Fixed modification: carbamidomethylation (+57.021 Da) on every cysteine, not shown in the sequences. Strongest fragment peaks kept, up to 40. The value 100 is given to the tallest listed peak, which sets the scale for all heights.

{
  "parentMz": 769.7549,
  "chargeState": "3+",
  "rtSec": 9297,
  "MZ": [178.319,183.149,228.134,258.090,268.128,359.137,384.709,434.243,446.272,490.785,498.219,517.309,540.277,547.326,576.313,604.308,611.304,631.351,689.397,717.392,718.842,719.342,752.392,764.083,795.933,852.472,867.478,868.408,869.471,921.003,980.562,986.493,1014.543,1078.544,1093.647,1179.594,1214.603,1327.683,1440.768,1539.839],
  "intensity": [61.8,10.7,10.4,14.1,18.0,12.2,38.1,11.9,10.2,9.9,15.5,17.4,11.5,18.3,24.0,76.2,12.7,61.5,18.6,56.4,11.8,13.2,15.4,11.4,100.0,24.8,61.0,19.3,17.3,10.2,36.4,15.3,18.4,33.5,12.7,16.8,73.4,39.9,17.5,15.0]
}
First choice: (-17.03)-QLIEHLPDGLDILVHNAGITR 0.99
Modified residues: cyclisation to pyroglutamate on the N-terminus
Elemental formula: C103H167N29O31
Calculated monoisotopic mass: 2306.2383 Da
Cleavages seen: 11 of 20
Order not shown by the fragments: Q1-E4, P7-G9, L10-D11, G18-R21
Annotated peaks:
384.709	y7(2+)
434.243	y8(2+)
446.272	y4
490.785	y9(2+)
498.219	internal-PDGLD
517.309	y5
547.326	y10(2+)
576.313	a5
604.308	b5
611.304	internal-PDGLDI
631.351	y6
689.397	a6
717.392	b6
764.083	precursor-NH3(3+)
795.933	y15(2+)
852.472	y16(2+)
867.478	y8
921.003	y17(2+)
980.562	y9
986.493	b9
1093.647	y10
1214.603	b11
1327.683	b12
1440.768	b13
1539.839	b14

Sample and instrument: Recorded for this sample: organism: Homo sapiens; method: Orbitrap Fusion Lumos, trypsin digest, EThcD. Cleavage enzyme: trypsin. Fragmentation = HCD.